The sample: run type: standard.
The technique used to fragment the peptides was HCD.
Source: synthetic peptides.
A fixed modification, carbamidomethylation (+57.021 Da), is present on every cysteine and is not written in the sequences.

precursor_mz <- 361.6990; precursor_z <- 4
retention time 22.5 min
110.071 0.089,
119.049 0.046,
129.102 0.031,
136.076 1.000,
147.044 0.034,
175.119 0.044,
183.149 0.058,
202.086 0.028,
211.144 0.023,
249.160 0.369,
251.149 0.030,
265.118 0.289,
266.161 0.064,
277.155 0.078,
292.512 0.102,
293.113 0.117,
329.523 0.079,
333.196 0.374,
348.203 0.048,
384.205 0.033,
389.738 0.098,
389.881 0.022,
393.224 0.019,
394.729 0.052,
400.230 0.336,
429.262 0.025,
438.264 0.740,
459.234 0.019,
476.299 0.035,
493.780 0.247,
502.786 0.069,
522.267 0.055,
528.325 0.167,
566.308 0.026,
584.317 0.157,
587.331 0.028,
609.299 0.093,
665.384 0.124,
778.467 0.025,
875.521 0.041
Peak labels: 175.119 = y1, 400.230 = y3, 528.325 = y4, 665.384 = y5, 333.196 = y5^2, 778.467 = y6, 389.738 = y6^2, 875.521 = y7, 438.264 = y7^2, 292.512 = y7^3, 502.786 = y8^2, 584.317 = y9^2, 389.881 = y9^3, 277.155 = b2, 493.780 = y8-18^2, 249.160 = a2, 183.149 = internal PL-28, 211.144 = internal PL, 251.149 = internal LH, 265.118 = internal YE-28, 266.161 = internal HK, 293.113 = internal YE, 348.203 = internal PLH, 476.299 = internal PLHK, 110.071 = immonium H, 136.076 = immonium Y
Rank 1: YIYEPLHKPQR
Match probability: 0.99
Molecular formula: C68H102N18O17
Intensity explained: 89%
Cleavages seen: 8 of 10
Residues the ladder does not order: Y1-I2, P9-Q10